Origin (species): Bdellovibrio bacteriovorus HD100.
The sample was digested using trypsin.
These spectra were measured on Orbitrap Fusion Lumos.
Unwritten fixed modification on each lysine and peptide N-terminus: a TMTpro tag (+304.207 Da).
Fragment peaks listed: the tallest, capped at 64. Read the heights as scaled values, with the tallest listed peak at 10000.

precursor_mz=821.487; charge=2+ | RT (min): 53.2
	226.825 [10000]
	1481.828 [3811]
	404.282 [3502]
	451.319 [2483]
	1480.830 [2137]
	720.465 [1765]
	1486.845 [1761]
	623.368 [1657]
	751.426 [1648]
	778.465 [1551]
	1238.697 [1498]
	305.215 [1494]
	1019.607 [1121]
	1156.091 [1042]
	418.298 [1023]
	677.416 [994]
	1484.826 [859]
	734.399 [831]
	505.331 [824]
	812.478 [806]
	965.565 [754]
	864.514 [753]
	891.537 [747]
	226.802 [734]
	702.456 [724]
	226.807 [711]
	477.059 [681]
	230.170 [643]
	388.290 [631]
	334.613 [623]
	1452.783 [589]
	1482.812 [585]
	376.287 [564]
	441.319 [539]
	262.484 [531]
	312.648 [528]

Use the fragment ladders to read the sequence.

Precursor neutral mass is 1640.959 Da (m/z 821.487, charge state 2+).

From the C-terminus, the y series, with water plus one proton (19.018) as its origin:
y1 451.319: +432.301 = K(+304.21)
y3 623.368: +172.049 = a gap that fits D + G (order open)
y4 751.426: +128.058 = Q
y5 864.514: +113.088 = L/I
y6 965.565: +101.051 = T
y 1238.697: +273.132 = an unread stretch
MH+ - last y ion: 403.27 = V with the terminal +304.21

b ladder (N-terminus first), start = proton (1.007):
b1 404.282: +403.275 = V with the terminal +304.21
b2 505.331: +101.049 = T
b4 677.416: +172.085 = a gap that fits A + T (order open)
b5 778.465: +101.049 = T
b6 891.537: +113.072 = L/I
b7 1019.607: +128.070 = Q
How far from the last b ion to MH+ minus water? 604.35 = an unread stretch

Reading, N- to C-terminus: VT<172.085>TLQ<172.049>K (unresolved stretches are given as masses). Each L may be isoleucine.

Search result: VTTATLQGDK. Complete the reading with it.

Gap 172.085 -> TA (172.085)
Gap 172.049 -> GD (172.048)
The peptide's calculated mass is 1640.959 Da.

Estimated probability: 0.99
Peak assignments:
404.282 b1
451.319 y1
623.368 y3
751.426 y4
778.465 b5
1238.697 y9
305.215 tag ion
1019.607 b7
677.416 b4
734.399 y4-17
505.331 b2
812.478 p-18(2+)
965.565 y6
864.514 y5
891.537 b6
376.287 a1